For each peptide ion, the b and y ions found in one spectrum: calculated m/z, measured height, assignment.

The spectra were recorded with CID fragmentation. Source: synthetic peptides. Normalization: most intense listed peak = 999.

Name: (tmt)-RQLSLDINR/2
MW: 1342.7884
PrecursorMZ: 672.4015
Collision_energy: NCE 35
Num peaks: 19
289.162 10 y2
386.271 90 b1
402.246 759 y3
414.269 10 b5^2
471.782 250 b6^2
514.330 30 b2
517.273 30 y4
528.324 40 b7^2
585.346 100 b8^2
627.414 40 b3
630.357 20 y5
714.446 20 b4
717.389 30 y6
827.530 50 b5
830.473 40 y7
942.557 999 b6
958.532 100 y8
1055.641 30 b7
1169.684 120 b8

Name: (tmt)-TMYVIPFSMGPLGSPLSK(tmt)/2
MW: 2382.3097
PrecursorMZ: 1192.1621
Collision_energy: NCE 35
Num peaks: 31
376.276 20 y1
462.258 100 b2
463.308 50 y2
625.322 360 b3
673.445 160 y4
724.390 599 b4
725.402 140 y12^2
760.477 50 y5
773.929 20 y13^2
817.498 90 y6
830.471 10 y14^2
837.474 749 b5
930.582 10 y7
934.527 10 b6
1027.057 10 y17^2
1027.635 120 y8
1081.595 60 b7
1084.656 240 y9
1168.627 50 b8
1215.697 70 y10
1299.668 40 b9
1302.729 110 y11
1356.689 50 b10
1449.797 30 y12
1546.850 999 y13
1566.826 30 b12
1623.848 20 b13
1659.934 150 y14
1710.880 50 b14
1759.003 40 y15
1922.066 30 y16

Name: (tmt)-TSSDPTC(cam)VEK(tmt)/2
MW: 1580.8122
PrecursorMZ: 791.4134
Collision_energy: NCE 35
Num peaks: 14
331.218 20 b1
376.276 80 y1
418.250 20 b2
505.318 100 y2
604.387 30 y3
620.309 979 b4
764.417 50 y4
865.465 10 y5
962.518 999 y6
978.440 20 b7
1077.545 80 y7
1164.577 40 y8
1206.551 100 b9
1251.609 30 y9

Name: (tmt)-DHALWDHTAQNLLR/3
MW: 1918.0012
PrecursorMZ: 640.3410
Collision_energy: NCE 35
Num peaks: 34
241.632 57 b2^2
277.150 113 b3^2
288.203 38 y2
322.198 38 y5^2
333.692 94 b4^2
345.197 528 b1
401.287 38 y3
426.732 75 b5^2
476.770 547 y8^2
482.256 207 b2
484.245 547 b6^2
515.330 170 y4
534.283 170 y9^2
552.775 339 b7^2
553.293 848 b3
603.299 452 b8^2
627.323 151 y10^2
643.389 170 y5
666.377 659 b4
683.865 113 y11^2
702.847 189 b10^2
714.426 961 y6
719.383 132 y12^2
759.868 302 b11^2
787.913 735 y13^2
815.473 980 y7
816.410 773 b12^2
852.457 264 b5
872.952 415 b13^2
952.532 302 y8
967.484 999 b6
1067.559 151 y9
1104.542 19 b7
1253.639 38 y10

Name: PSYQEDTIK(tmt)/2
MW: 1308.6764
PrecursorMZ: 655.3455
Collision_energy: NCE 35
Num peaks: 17
348.155 60 b3
376.276 999 y1
476.214 220 b4
481.771 20 y6^2
489.360 440 y2
563.303 170 y7^2
590.407 549 y3
605.257 240 b5
606.819 130 y8^2
705.434 589 y4
720.284 360 b6
821.331 100 b7
834.477 629 y5
934.415 160 b8
962.536 230 y6
1125.599 80 y7
1212.631 40 y8

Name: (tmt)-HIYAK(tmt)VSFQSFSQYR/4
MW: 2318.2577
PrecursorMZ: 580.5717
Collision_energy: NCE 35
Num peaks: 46
175.119 43 y1
240.660 14 b2^2
277.140 43 y4^2
322.192 143 b3^2
338.182 114 y2
350.674 114 y5^2
357.710 742 b4^2
367.229 143 b1
390.918 771 b6^3
394.190 100 y6^2
419.929 528 b7^3
458.220 185 y7^2
466.241 185 y3
468.952 157 b8^3
480.313 243 b2
511.638 799 b9^3
531.754 300 y8^2
536.339 514 b5^2
540.648 828 b10^3
553.273 999 y4
559.637 628 y12^3
575.270 14 y9^2
585.874 143 b6^2
589.671 86 b11^3
613.991 100 y13^3
618.682 328 b12^3
624.804 86 y10^2
629.390 599 b7^2
643.377 100 b3
651.686 86 y14^3
661.368 285 b13^3
700.341 642 y5
702.924 699 b8^2
714.414 71 b4
715.723 257 b14^3
766.953 442 b9^2
787.373 799 y6
803.433 128 y11^2
810.469 243 b10^2
838.952 86 y12^2
884.003 57 b11^2
915.432 257 y7
920.483 57 y13^2
927.519 14 b12^2
1062.500 86 y8
1149.532 43 y9

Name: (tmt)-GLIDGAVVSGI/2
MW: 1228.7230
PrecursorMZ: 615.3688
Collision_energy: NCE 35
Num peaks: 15
189.123 41 y2
276.155 367 y3
375.224 326 y4
400.276 41 b2
474.292 204 y5
513.360 163 b3
545.329 61 y6
602.351 979 y7
628.387 41 b4
717.378 102 y8
756.445 224 b6
855.514 815 b7
954.582 999 b8
1041.614 61 b9
1098.636 61 b10

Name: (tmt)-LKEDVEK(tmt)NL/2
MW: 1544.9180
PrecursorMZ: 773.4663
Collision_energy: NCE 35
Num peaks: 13
343.254 130 b1
471.349 10 b2
472.269 220 b6^2
473.774 40 y6^2
538.295 100 y7^2
600.392 10 b3
602.343 50 y8^2
707.919 999 b8^2
814.487 20 b5
943.530 20 b6
946.541 100 y6
1075.583 90 y7
1203.678 230 y8

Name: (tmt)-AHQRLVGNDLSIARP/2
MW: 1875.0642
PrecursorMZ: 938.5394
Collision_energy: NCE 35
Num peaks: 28
301.207 31 b1
343.209 15 y3
438.266 31 b2
456.293 15 y4
521.288 15 y10^2
543.325 46 y5
566.325 46 b3
610.839 169 b9^2
656.409 830 y6
667.381 46 b10^2
710.897 108 b11^2
719.910 15 y13^2
722.426 77 b4
767.439 108 b12^2
771.436 61 y7
788.439 61 y14^2
802.957 169 b13^2
835.510 61 b5
881.008 830 b14^2
885.479 46 y8
1041.569 46 y10
1105.643 61 b8
1154.653 92 y11
1220.670 999 b9
1333.754 31 b10
1420.786 31 b11
1533.870 46 b12
1604.907 15 b13

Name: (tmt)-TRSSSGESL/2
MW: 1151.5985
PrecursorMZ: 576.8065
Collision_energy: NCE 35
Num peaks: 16
219.134 70 y2
331.218 50 b1
348.177 20 y3
374.711 20 b5^2
403.222 70 b6^2
405.198 10 y4
411.701 30 y8^2
467.743 999 b7^2
487.319 60 b2
492.230 20 y5
511.259 420 b8^2
748.415 20 b5
805.437 30 b6
822.395 20 y8
934.479 120 b7
1021.511 30 b8

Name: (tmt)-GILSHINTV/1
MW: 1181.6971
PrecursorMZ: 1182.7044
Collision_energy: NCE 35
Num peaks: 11
400.276 100 b2
513.360 230 b3
583.320 40 y5
600.392 310 b4
670.352 50 y6
737.451 919 b5
783.436 60 y7
850.535 999 b6
896.520 30 y8
964.578 929 b7
1065.625 639 b8

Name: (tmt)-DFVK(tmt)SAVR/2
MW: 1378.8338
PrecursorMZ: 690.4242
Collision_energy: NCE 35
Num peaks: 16
274.187 80 y2
345.197 809 b1
432.257 40 y4
444.795 20 y6^2
474.800 40 b4^2
492.266 50 b2
518.329 999 y7^2
553.834 170 b6^2
591.334 60 b3
603.368 250 b7^2
789.514 50 y5
888.583 50 y6
948.592 50 b4
1035.651 170 y7
1106.661 70 b6
1205.729 160 b7

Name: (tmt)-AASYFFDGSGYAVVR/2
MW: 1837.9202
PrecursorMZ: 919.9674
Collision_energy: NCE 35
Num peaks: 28
301.207 60 b1
372.244 70 b2
373.256 10 y3
376.208 50 y7^2
444.293 10 y4
459.276 90 b3
535.767 20 y10^2
622.340 130 b4
664.378 40 y6
690.833 10 y12^2
734.349 10 y13^2
751.410 20 y7
769.408 200 b5
808.431 999 y8
923.458 10 y9
1031.504 779 b7
1070.526 120 y10
1088.525 20 b8
1175.557 30 b9
1217.595 160 y11
1232.578 50 b10
1380.658 80 y12
1395.642 30 b11
1466.679 50 b12
1467.690 140 y13
1538.727 130 y14
1565.747 40 b13
1664.816 80 b14

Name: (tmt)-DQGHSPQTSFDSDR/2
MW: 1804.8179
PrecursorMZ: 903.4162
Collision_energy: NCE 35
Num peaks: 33
345.197 649 b1
377.178 739 y3
414.180 10 y7^2
473.256 200 b2
490.243 40 b7^2
492.205 70 y4
526.736 30 y9^2
530.277 470 b3
540.767 20 b8^2
570.252 40 y10^2
584.283 20 b9^2
639.273 320 y5
667.336 529 b4
715.331 160 b11^2
726.305 370 y6
731.321 180 y13^2
754.368 799 b5
758.847 40 b12^2
816.360 160 b13^2
827.353 130 y7
851.421 60 b6
955.412 80 y8
979.479 140 b7
1052.464 979 y9
1080.527 80 b8
1139.496 639 y10
1167.559 50 b9
1276.555 210 y11
1314.628 40 b10
1333.577 390 y12
1429.655 999 b11
1461.635 460 y13
1631.714 979 b13